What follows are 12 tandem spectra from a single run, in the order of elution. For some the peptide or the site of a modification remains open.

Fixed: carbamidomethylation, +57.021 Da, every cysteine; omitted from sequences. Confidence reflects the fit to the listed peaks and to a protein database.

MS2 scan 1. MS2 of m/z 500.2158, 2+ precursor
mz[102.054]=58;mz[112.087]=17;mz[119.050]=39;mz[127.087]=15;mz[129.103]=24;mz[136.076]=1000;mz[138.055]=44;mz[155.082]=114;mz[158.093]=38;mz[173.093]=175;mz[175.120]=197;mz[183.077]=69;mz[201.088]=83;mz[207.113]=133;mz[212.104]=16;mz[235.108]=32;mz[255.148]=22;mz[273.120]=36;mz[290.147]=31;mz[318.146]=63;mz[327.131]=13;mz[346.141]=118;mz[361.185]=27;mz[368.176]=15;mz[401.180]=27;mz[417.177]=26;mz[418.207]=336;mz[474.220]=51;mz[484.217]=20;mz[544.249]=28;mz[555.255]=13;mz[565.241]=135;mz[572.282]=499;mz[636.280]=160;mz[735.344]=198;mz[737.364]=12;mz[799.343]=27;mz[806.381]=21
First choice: EAYAM(ox)GADR
Posterior probability: 0.99
Theoretical neutral mass: 998.4127 Da
Share of listed intensity explained: 88%
Marked peaks:
a1 102.05
imm(R-NH3) 112.09
imm(Y) 136.08
y1-NH3 158.09
a2 173.09
y1 175.12
b2-H2O 183.08
b2 201.09
internal AY-CO 207.11
internal AY 235.11
y2-NH3 273.12
y2 290.15
b3-H2O 346.14
y3 361.19
y4-NH3 401.18
b4-H2O 417.18
y4 418.21
y5 565.24
y6-CH4SO 572.28
y6 636.28
y7-CH4SO 735.34
y7 799.34
y8-CH4SO 806.38

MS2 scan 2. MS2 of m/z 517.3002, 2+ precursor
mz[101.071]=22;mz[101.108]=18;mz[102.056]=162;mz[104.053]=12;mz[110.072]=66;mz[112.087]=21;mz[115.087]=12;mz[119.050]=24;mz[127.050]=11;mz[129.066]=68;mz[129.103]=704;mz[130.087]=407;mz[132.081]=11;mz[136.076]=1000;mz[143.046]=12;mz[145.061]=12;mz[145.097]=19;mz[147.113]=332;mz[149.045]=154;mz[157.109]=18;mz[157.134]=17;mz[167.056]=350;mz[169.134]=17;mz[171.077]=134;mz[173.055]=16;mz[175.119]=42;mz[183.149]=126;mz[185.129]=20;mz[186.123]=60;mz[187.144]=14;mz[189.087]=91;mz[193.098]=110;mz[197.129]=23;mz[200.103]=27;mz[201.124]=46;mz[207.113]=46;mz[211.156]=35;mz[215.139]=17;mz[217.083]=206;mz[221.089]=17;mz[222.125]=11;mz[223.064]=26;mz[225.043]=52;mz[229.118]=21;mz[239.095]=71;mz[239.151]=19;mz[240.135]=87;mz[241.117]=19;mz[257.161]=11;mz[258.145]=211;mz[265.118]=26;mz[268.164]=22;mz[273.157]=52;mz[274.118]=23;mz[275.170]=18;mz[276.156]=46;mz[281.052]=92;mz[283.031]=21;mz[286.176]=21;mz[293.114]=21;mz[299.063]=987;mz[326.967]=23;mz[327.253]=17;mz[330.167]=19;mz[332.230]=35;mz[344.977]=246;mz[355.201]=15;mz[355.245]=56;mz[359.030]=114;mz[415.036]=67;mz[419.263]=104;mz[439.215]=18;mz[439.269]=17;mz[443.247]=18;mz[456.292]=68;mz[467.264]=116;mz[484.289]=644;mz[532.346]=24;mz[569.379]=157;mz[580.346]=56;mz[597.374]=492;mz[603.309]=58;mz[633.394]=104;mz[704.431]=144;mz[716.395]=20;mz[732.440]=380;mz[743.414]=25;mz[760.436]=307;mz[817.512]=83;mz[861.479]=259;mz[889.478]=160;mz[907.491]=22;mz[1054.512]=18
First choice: TDLATLSGKK
Posterior probability: 0.99
Theoretical neutral mass: 1032.5815 Da
Share of listed intensity explained: 22%
Marked peaks:
imm(K) 101.11
y1-H2O 129.10
y1-NH3 130.09
y1 147.11
a2 189.09
b2 217.08
b3 330.17
y3 332.23
y4 419.26
y5 532.35
y6 633.39
y7 704.43
y8 817.51

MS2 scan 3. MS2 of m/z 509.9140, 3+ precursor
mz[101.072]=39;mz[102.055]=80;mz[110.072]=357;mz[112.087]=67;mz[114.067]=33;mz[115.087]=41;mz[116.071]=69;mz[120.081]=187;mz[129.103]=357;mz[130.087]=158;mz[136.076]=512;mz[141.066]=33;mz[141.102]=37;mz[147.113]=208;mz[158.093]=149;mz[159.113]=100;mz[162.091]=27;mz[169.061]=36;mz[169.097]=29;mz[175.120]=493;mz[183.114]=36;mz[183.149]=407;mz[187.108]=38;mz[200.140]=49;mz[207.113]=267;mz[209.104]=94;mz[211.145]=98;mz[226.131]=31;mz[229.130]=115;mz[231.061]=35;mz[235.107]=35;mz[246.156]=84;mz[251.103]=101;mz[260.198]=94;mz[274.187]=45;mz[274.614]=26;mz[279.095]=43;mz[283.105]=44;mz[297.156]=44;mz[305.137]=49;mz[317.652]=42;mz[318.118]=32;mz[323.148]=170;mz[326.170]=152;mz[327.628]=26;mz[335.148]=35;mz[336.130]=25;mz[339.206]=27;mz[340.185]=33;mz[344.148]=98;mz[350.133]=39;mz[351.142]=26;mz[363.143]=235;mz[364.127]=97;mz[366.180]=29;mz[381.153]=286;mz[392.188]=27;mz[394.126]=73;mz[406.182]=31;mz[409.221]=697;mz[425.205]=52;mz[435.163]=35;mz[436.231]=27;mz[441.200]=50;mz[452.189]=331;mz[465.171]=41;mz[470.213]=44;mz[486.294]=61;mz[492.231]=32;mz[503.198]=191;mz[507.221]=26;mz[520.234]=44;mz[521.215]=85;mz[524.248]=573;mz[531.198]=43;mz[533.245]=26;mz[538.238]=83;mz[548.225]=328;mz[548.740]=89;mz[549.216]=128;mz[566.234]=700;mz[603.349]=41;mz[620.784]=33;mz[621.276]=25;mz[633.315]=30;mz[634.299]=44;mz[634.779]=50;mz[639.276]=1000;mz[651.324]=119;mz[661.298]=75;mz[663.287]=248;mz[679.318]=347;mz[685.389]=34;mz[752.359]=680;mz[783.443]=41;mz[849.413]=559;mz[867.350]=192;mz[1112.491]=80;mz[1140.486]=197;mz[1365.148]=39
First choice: ENHANIPLDDYAR
Posterior probability: 0.99
Theoretical neutral mass: 1526.7114 Da
Share of listed intensity explained: 69%
Marked peaks:
a1 102.06
imm(H) 110.07
imm(R-NH3) 112.09
imm(Y) 136.08
y1-NH3 158.09
y1 175.12
internal IP-CO 183.15
internal YA-CO 207.11
internal HA 209.10
internal IP 211.15
y2-NH3 229.13
internal DD 231.06
internal YA 235.11
y2 246.16
b5-H2O²⁺ 274.61
internal NHA 323.15
internal PLD 326.17
internal LDD 344.15
internal DYA 350.13
b3-H2O 363.14
b3-NH3 364.13
b3 381.15
internal DDY 394.13
y3 409.22
b4-NH3 435.16
b8-H2O²⁺ 436.23
internal PLDD 441.20
b4 452.19
y4-NH3 507.22
y4 524.25
a5 538.24
b5-H2O 548.23
b5 566.23
y5 639.28
a6 651.32
b6 679.32
y6 752.36
y7 849.41

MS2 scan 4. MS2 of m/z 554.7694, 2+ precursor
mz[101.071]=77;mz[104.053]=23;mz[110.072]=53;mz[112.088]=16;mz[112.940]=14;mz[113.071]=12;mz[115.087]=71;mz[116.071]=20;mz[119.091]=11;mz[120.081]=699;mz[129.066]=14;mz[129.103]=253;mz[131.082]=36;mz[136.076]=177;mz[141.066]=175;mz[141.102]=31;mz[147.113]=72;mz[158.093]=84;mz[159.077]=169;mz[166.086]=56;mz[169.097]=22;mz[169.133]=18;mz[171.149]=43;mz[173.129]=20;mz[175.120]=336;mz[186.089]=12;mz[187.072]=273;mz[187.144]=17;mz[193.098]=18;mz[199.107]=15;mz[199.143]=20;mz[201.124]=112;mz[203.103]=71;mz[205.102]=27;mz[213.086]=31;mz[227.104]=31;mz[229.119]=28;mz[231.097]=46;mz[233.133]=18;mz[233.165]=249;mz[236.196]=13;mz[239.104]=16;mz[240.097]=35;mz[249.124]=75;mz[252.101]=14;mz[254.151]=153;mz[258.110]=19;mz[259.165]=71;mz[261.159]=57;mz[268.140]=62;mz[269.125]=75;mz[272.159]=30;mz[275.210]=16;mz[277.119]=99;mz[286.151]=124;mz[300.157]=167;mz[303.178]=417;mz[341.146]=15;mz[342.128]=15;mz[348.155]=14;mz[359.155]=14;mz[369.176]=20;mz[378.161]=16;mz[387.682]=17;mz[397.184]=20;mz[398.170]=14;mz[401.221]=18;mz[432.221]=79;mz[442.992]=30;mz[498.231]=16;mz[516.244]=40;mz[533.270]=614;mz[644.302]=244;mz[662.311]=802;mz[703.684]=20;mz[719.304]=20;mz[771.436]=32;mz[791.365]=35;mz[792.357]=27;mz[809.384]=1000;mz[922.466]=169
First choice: ADLFETEQR
Posterior probability: 0.99
Theoretical neutral mass: 1107.5197 Da
Share of listed intensity explained: 76%
Marked peaks:
imm(Q) 101.07
imm(R-NH3) 112.09
imm(F) 120.08
y1-NH3 158.09
a2 159.08
y1 175.12
b2 187.07
internal DL-CO 201.12
internal ET-CO 203.10
internal ET-H2O 213.09
internal DL 229.12
internal ET 231.10
internal LF-CO 233.17
internal EQ-H2O 240.10
internal FE-CO 249.12
internal EQ 258.11
internal LF 261.16
a3 272.16
internal FE 277.12
y2-NH3 286.15
b3 300.16
y2 303.18
internal TEQ-H2O 341.15
internal TEQ 359.16
y3 432.22
y4-NH3 516.24
y4 533.27
y5-H2O 644.30
y5 662.31
y6-H2O 791.37
y6-NH3 792.36
y6 809.38
y7 922.47

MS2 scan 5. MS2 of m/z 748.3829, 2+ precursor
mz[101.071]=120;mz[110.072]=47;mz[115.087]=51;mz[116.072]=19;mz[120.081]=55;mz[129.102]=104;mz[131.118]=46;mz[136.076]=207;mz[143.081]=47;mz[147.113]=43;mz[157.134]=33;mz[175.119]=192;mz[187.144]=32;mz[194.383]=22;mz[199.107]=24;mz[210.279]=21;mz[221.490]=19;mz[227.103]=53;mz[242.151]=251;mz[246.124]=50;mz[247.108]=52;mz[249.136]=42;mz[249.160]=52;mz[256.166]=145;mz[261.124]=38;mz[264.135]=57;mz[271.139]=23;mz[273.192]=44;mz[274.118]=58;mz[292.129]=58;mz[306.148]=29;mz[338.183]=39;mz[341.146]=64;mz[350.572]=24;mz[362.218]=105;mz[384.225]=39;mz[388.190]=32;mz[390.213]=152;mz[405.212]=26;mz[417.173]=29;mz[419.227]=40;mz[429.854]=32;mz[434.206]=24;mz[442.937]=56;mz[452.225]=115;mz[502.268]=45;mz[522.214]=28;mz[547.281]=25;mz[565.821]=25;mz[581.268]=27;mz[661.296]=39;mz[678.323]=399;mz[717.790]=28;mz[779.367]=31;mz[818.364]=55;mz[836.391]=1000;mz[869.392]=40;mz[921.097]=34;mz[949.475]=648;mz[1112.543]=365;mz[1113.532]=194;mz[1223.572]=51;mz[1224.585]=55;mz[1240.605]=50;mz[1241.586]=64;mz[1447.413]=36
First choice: AAIQYIGTPENYR
Posterior probability: 0.99
Theoretical neutral mass: 1494.7467 Da
Share of listed intensity explained: 69%
Marked peaks:
imm(Q) 101.07
a2 115.09
imm(Y) 136.08
b2 143.08
y1 175.12
internal TP 199.11
internal PE 227.10
internal IQ 242.15
b3 256.17
internal QY-CO 264.14
internal QY 292.13
y2 338.18
internal PEN 341.15
b4 384.23
internal IQY 405.21
y3 452.23
y4 581.27
y5-NH3 661.30
y5 678.32
y6 779.37
y7 836.39
y8 949.48
y9 1112.54
y10-NH3 1223.57
y10-NH3+i 1224.59
y10 1240.61

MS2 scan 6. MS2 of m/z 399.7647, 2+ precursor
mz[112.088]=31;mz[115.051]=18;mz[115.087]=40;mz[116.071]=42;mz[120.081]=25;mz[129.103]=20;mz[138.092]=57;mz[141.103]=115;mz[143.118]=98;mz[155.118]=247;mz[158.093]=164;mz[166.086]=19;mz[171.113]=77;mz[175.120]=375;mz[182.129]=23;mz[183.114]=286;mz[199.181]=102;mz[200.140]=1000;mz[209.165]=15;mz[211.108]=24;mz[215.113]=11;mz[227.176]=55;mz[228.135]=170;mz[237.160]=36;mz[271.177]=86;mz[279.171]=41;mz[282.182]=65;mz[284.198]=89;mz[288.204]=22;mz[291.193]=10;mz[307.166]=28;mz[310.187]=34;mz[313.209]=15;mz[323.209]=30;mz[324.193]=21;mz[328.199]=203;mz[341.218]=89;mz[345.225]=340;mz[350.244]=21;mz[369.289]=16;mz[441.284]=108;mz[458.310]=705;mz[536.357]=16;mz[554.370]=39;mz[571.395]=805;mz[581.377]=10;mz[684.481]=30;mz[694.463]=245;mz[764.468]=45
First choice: NLLLGLR
Posterior probability: 0.98
Theoretical neutral mass: 797.5123 Da
Share of listed intensity explained: 76%
Marked peaks:
imm(R-NH3) 112.09
internal LG-CO 143.12
y1-NH3 158.09
internal LG 171.11
y1 175.12
internal LL-CO 199.18
a2 200.14
b2-NH3 211.11
internal LL 227.18
b2 228.14
y2-NH3 271.18
internal LLG 284.20
y2 288.20
b3-H2O 323.21
b3-NH3 324.19
y3-NH3 328.20
b3 341.22
y3 345.23
y4-NH3 441.28
y4 458.31
y5-NH3 554.37
y5 571.40
y6 684.48

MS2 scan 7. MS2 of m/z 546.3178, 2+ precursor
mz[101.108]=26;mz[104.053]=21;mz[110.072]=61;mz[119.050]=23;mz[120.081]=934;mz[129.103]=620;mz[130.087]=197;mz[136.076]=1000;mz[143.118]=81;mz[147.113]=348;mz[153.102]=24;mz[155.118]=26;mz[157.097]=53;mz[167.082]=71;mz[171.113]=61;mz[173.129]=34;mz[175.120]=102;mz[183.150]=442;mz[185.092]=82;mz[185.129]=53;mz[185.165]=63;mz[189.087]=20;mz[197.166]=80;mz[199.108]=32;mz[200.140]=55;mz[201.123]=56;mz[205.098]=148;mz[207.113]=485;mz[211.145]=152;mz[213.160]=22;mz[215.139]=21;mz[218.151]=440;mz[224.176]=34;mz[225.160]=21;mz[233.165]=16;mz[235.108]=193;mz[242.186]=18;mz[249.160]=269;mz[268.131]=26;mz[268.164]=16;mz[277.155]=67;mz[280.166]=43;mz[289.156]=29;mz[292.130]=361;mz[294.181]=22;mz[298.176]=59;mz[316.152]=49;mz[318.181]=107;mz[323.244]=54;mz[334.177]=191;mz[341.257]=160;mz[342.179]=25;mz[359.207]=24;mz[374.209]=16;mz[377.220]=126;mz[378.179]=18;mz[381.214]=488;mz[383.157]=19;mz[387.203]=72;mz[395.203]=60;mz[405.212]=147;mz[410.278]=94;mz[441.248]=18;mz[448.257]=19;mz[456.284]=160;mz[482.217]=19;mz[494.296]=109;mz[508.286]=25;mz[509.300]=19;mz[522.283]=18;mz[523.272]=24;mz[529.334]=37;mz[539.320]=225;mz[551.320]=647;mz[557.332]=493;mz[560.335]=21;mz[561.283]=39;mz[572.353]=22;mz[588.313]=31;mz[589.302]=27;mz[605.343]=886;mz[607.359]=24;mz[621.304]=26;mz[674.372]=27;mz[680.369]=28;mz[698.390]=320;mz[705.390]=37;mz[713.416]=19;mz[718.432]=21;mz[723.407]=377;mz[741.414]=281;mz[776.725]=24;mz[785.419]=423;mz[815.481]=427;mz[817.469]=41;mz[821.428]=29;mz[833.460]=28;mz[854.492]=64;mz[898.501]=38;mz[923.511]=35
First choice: LYPLPLYGR
Posterior probability: 0.99
Theoretical neutral mass: 1090.6175 Da
Share of listed intensity explained: 23%
Marked peaks:
imm(Y) 136.08
y1 175.12
a2 249.16
b2 277.16
internal LYG 334.18
b3 374.21
y3-NH3 378.18
y3 395.20
y4 508.29
y5-NH3 588.31
y5 605.34
y6 718.43
y7 815.48
Probably mixed in: KLVDTPSLSFGLYAK (3+, m/z 546.98): y1 147.11, y2 218.15, b2 242.19, b3 341.26, y3 381.21, b4 456.28, y4 494.30, y5 551.32, b5 557.33, y6 698.39, b7 741.41, y7 785.42, y8 898.50

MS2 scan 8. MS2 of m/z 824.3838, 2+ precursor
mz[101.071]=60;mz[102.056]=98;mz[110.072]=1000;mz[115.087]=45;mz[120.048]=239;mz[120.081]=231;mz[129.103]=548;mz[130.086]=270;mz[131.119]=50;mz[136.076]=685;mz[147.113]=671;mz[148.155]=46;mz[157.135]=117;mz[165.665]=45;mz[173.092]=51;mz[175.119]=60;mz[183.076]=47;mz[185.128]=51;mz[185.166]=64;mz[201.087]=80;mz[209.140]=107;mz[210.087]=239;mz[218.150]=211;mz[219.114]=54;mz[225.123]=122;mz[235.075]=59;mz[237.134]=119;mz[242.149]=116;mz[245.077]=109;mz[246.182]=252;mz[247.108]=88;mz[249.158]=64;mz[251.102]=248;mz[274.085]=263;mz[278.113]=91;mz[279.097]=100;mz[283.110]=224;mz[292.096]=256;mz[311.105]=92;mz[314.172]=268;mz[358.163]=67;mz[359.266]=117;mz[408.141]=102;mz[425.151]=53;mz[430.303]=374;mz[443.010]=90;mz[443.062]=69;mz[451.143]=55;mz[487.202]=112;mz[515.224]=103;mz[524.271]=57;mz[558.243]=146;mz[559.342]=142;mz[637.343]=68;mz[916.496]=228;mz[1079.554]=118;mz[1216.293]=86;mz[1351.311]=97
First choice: GSM(ox)YNYDEIEALVK
Posterior probability: 0.99
Theoretical neutral mass: 1646.7498 Da
Share of listed intensity explained: 48%
Marked peaks:
imm(E) 102.06
y1-H2O 129.10
y1-NH3 130.09
imm(Y) 136.08
y1 147.11
y2 246.18
b3-H2O 274.09
b3 292.10
internal IEA 314.17
internal DEI 358.16
y3 359.27
internal YDE 408.14
internal M(ox)YN 425.15
y4 430.30
internal DEIE 487.20
y5 559.34
y8 916.50
y9 1079.55

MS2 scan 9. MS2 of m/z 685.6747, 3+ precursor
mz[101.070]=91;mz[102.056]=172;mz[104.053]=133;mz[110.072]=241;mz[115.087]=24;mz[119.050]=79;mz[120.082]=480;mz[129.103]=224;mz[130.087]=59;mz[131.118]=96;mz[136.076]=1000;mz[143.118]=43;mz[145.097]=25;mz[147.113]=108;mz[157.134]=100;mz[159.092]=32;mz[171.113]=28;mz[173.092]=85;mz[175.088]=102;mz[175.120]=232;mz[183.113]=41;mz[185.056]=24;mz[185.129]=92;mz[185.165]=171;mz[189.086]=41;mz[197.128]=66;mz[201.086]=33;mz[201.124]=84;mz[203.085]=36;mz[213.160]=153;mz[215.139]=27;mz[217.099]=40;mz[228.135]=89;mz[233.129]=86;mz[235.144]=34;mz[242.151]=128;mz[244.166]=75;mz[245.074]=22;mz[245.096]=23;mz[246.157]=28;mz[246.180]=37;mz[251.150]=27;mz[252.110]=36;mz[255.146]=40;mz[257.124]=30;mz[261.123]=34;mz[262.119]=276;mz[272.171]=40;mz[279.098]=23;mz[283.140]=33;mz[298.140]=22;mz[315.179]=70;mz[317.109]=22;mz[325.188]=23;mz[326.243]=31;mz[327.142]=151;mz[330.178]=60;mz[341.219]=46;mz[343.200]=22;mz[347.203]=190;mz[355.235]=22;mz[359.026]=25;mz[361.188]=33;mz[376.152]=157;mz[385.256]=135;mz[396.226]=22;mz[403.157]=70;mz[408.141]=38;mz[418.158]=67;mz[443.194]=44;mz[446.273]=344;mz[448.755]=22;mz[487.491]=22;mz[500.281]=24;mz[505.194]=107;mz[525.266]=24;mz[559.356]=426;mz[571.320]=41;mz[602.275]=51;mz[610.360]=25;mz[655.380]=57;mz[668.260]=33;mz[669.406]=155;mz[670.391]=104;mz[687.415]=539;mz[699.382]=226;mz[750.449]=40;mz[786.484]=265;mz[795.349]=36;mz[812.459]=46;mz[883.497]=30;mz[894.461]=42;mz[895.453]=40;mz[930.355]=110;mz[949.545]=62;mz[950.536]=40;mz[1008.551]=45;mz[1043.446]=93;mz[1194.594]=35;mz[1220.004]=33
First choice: LATSNDPYDEYVQLVTAR
Posterior probability: 0.99
Theoretical neutral mass: 2053.9956 Da
Share of listed intensity explained: 46%
Marked peaks:
imm(Q) 101.07
imm(E) 102.06
imm(Y) 136.08
a2 157.13
y1 175.12
b2 185.13
y2 246.16
internal SND 317.11
y3-NH3 330.18
internal VQL 341.22
y3 347.20
internal DPY 376.15
internal YDE 408.14
internal TSND 418.16
y4 446.27
internal PYDE 505.19
y5 559.36
b6 602.28
internal PYDEY 668.26
y6-H2O 669.41
y6-NH3 670.39
y6 687.42
y7 786.48
y8 949.55

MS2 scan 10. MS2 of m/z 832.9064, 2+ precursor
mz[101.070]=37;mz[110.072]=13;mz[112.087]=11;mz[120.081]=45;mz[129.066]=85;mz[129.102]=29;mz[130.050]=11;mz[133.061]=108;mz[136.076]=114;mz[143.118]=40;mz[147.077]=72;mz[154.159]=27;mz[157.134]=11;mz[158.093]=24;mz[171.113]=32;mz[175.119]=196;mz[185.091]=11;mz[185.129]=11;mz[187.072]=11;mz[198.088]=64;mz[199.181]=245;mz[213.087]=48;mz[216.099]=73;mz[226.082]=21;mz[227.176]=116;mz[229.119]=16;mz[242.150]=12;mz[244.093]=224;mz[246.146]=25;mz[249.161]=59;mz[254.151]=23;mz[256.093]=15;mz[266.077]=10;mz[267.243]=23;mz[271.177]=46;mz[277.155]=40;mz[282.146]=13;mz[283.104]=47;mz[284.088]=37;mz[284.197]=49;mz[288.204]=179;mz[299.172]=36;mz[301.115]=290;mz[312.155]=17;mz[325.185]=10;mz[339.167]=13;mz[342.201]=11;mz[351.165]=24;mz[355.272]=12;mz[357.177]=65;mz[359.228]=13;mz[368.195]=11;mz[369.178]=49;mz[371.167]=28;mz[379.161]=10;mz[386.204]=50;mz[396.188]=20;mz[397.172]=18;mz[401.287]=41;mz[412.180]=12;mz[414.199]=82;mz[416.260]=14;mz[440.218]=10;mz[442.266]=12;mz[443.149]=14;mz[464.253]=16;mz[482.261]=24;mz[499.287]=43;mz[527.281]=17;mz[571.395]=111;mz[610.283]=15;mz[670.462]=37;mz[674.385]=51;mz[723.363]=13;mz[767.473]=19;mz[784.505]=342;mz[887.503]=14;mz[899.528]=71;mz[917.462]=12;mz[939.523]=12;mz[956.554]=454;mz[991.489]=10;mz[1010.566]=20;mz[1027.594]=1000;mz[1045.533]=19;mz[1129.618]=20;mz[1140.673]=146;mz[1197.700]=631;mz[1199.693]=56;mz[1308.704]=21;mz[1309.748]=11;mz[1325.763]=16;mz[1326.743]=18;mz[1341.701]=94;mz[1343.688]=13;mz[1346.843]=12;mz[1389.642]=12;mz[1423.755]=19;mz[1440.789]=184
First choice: YLAYYDMLTDQIR
Posterior probability: 0.90
Theoretical neutral mass: 1663.7916 Da
Share of listed intensity explained: 11%
Marked peaks:
imm(Q) 101.07
imm(R-NH3) 112.09
imm(Y) 136.08
y1-NH3 158.09
y1 175.12
a2 249.16
y2-NH3 271.18
b2 277.16
y2 288.20
y3 416.26
y8 991.49
Probably mixed in: KLIFDEGNQIPDLENVGITDIR (3+, m/z 833.78): b3 355.27, y6 674.39, b9 1045.53, y10 1129.62, y12 1341.70

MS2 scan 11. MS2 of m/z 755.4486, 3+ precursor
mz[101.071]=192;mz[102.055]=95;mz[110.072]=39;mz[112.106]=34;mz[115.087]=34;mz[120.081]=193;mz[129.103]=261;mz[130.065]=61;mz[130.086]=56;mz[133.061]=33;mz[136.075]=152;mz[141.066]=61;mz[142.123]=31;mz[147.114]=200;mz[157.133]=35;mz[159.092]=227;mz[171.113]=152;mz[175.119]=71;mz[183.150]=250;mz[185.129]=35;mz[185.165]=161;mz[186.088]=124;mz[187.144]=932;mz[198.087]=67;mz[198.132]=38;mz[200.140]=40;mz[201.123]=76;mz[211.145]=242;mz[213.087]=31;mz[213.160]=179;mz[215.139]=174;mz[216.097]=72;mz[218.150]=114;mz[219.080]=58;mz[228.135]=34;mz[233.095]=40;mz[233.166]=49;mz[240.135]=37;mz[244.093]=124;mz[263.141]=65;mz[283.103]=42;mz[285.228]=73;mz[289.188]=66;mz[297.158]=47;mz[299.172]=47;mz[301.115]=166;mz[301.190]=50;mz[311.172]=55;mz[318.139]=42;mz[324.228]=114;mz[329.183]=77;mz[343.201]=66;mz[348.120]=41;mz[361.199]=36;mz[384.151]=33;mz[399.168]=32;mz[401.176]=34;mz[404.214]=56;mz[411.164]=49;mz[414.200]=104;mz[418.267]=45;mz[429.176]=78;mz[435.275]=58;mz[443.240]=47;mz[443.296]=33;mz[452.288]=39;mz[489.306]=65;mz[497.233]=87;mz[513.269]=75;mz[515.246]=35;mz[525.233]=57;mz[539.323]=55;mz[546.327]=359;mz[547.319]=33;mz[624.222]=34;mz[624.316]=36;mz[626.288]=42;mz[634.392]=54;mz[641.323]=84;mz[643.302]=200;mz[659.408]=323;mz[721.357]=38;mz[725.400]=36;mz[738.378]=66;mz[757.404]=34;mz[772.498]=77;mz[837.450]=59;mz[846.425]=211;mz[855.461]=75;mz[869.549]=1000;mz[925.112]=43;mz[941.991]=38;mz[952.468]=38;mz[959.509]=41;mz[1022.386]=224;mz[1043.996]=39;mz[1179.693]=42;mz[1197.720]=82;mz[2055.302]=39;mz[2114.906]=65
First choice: TIQDGQIVIVGTGLPLIGASLAK
Posterior probability: 0.99
Theoretical neutral mass: 2263.3151 Da
Share of listed intensity explained: 67%
Marked peaks:
imm(Q) 101.07
y1-H2O 129.10
y1-NH3 130.09
y1 147.11
internal LA-CO 157.13
internal GL 171.11
internal LP-CO 183.15
internal LA 185.13
internal IV-CO 185.17
internal GQ 186.09
a2 187.14
internal GTG-H2O 198.09
y2-H2O 200.14
y2-NH3 201.12
internal LP 211.15
internal IV 213.16
b2 215.14
internal GTG 216.10
y2 218.15
internal QD 244.09
internal GQI 299.17
internal QDG 301.12
internal LPL 324.23
internal GTGL 329.18
b3 343.20
internal IQDG 414.20
y4 418.27
internal QDGQ 429.18
y9²⁺ 435.28
internal PLIGA 452.29
y5 489.31
b5-H2O 497.23
b5 515.25
internal PLIGAS 539.32
y6 546.33
b6-NH3 626.29
b6 643.30
y7 659.41
b7-H2O 738.38
y8 772.50
b8-H2O 837.45
b8 855.46
y9 869.55
y13-H2O 1179.69
y13 1197.72

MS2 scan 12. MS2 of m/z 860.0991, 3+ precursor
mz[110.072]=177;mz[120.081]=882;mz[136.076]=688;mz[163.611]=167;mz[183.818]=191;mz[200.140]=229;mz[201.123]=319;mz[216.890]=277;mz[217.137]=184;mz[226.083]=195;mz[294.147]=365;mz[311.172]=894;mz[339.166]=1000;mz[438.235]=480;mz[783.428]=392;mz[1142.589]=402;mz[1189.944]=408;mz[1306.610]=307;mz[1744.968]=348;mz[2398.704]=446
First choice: (pyro)-QNIVYTTVEEIYPFDSLHELGK
Posterior probability: 0.60
Marked peaks:
imm(H) 110.07
imm(F) 120.08
imm(Y) 136.08
internal TV 201.12
b2 226.08
a3 311.17
b3 339.17
b4 438.24
y7 783.43
y10 1142.59

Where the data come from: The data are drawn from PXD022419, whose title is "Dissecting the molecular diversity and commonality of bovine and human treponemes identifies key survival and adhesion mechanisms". Peptides were generated by digestion with trypsin. The instrument used was Q Exactive.